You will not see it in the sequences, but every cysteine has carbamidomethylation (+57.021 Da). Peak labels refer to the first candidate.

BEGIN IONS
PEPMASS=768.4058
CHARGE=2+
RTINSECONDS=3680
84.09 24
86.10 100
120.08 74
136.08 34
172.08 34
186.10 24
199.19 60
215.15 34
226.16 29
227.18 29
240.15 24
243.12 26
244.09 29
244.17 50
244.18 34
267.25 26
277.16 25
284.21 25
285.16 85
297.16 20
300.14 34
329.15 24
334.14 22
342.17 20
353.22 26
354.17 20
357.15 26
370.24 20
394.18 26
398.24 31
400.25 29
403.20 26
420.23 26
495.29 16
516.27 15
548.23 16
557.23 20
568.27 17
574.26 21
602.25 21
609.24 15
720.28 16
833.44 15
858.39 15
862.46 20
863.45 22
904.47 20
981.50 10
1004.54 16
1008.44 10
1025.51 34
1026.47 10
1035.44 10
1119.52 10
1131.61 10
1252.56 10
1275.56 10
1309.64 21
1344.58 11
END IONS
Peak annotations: 199.19 a2; 244.17 y2; 1025.51 y9; 398.24 b4; 400.25 y4; 226.16 y2-H2O; 227.18 b2; 284.21 b3; 1309.64 y12; 862.46 y8; 370.24 a4; 1119.52 b10-NH3
First choice: LLGNLYYNGQGVPK
Certainty: 99%
Modified residues: none | Chemical formula: C71H110N18O20 | Monoisotopic mass: 1534.8144 Da | Backbone bonds with an ion: 7 of 13 | Source protein: Beta-lactamase (hcpA, A0AAE7P6U6) | Protein's organism: Helicobacter pylori | Observed mass: 1534.797 Da | Order taken from the database: Y7-Q10, G11-V12, P13-K14

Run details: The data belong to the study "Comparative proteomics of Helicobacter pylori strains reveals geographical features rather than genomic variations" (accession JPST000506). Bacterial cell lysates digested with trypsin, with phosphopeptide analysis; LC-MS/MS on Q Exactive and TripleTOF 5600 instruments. Sample conditions: organism: Helicobacter pylori. Protease: trypsin.